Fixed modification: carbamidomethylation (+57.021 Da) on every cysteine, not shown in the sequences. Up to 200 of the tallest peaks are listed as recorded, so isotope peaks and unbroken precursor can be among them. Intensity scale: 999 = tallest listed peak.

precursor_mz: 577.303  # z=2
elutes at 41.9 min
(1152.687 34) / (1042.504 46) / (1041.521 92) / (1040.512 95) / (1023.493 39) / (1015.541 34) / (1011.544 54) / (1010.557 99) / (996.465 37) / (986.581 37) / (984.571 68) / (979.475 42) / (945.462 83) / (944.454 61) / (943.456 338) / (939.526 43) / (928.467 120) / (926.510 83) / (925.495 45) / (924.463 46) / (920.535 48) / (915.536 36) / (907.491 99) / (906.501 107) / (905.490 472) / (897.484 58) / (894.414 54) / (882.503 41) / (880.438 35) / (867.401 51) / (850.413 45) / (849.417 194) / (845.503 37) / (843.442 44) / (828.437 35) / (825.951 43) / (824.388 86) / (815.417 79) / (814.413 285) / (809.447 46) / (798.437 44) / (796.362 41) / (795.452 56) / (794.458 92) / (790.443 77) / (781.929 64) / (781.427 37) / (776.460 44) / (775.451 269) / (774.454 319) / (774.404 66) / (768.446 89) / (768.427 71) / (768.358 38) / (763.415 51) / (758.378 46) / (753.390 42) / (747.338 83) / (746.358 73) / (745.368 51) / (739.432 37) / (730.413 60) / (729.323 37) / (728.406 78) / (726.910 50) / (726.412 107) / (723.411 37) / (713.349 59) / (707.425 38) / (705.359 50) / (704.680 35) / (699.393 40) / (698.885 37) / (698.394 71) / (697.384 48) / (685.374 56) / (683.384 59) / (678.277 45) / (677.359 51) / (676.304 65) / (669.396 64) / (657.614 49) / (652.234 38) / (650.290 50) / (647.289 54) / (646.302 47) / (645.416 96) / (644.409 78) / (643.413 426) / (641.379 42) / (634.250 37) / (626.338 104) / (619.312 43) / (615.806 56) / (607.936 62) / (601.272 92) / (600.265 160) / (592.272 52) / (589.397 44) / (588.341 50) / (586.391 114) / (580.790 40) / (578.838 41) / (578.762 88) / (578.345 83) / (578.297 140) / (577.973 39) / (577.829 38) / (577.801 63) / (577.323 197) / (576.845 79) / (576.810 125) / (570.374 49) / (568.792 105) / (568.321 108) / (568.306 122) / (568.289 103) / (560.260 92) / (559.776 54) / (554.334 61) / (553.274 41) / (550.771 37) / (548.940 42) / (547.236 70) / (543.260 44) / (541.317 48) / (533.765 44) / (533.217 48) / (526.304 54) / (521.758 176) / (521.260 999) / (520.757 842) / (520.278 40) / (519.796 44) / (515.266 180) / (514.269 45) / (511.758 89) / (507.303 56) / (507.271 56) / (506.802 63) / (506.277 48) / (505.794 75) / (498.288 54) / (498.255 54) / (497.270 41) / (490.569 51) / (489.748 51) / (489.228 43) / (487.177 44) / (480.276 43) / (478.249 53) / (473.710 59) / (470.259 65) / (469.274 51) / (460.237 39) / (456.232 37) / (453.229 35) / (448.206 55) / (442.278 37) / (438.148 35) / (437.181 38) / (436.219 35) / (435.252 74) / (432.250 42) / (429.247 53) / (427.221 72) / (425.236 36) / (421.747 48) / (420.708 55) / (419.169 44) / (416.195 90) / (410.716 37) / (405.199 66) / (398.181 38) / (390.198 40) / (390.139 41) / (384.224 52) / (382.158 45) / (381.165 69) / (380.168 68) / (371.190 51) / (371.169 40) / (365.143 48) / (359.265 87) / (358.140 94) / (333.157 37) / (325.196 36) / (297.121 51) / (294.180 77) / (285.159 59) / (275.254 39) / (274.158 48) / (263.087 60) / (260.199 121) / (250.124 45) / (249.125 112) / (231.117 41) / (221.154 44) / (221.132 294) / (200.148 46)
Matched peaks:
- y2, 260.199
- y3, 359.265
- y5, 586.391
- y6, 643.413
- y7, 774.454
- y8, 905.490
- b2, 249.125
- b3, 380.168
- b8, 894.414
- b9++, 511.758
- a2, 221.132
- precursor-H2O++, 568.306
- precursor-NH3++, 568.792
- internal-GLNV, 384.224
- internal-MGLN, 416.195
- y7 isotope, 775.451
- y7 2nd isotope, 776.460
- y8 isotope, 906.501
Putative peptide: TFMMGLNVKL
Estimated probability: 90%
Formula: C52H88N12O13S2; Monoisotopic mass: 1152.6035 Da; Matched intensity: 18%; Bond coverage: 7 of 9
Another precursor seems to contribute: IEAAKPTIDAILAQGGSVILMSHLGRPK [z=5] - y5 570.374, y6 707.425, y7 794.458, b10 1010.557

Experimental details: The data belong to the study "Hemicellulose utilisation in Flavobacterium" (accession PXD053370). Taxonomy: Flavobacterium sp. F52. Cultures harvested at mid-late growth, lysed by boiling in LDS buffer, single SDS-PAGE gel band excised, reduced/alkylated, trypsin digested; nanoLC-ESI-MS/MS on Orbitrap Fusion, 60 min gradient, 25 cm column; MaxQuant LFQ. Conditions of this sample: strain: DSM2064 (UW101); material: whole cells; medium: minimal A medium with xyloglucan. Digestion of the proteins employed trypsin. Mass spectrometer used: Orbitrap Fusion.